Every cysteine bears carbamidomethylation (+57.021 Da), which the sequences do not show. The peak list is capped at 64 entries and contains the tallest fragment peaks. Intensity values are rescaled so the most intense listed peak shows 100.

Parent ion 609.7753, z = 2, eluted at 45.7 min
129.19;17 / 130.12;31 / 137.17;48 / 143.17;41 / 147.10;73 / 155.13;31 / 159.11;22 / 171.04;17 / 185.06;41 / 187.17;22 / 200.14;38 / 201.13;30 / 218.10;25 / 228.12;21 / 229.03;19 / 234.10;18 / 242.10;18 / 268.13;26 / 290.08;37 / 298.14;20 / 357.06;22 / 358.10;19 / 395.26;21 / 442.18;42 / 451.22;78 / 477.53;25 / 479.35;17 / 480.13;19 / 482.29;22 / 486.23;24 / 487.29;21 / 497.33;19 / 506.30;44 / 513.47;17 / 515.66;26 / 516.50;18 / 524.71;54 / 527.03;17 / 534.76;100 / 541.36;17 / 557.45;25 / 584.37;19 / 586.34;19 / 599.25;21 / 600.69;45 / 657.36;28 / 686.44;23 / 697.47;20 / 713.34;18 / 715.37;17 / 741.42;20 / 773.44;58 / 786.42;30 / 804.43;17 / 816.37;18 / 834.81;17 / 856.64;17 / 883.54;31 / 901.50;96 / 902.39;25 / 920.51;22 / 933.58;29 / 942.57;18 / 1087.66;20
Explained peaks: 159.11 = imm W; 185.06 = y1+; 290.08 = a2+; 298.14 = y2+; 395.26 = y3+; 451.22 = y7++; 600.69 = p-H2O++; 686.44 = y5+; 773.44 = y6+; 901.50 = y7+; 902.39 = y7+ isotope; 1087.66 = y8+
Sequence: MWQSMCPLR[Label:13C(6)15N(4)], confident
Elemental formula: C45[13C]6H81N11[15N]4O13S3; Mass error: -1.9 ppm; Share of listed intensity explained: 26%; Cleavages seen: 7 of 8; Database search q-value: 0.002; Protein match: U5 small nuclear ribonucleoprotein 200 kDa helicase (SNRNP200, O75643); Residues: 1122-1130; Protein's organism: Homo sapiens; Precursor neutral mass: 1217.536 Da; Order not shown by the fragments: M5-C6

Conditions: Derived from Homo sapiens. Sample conditions: strain: HEK293 Flp-In T-REx; material: whole cell lysate; medium: SILAC DMEM high glucose with 10% dialyzed FBS; time: 72 h after siRNA transfection; silac mix: TRABD siRNA versus non-targeting siRNA. Digestion was done with trypsin. Fragmentation was carried out by HCD, with Orbitrap Ascend as the instrument. Fragment m/z values are accurate only to about 0.5.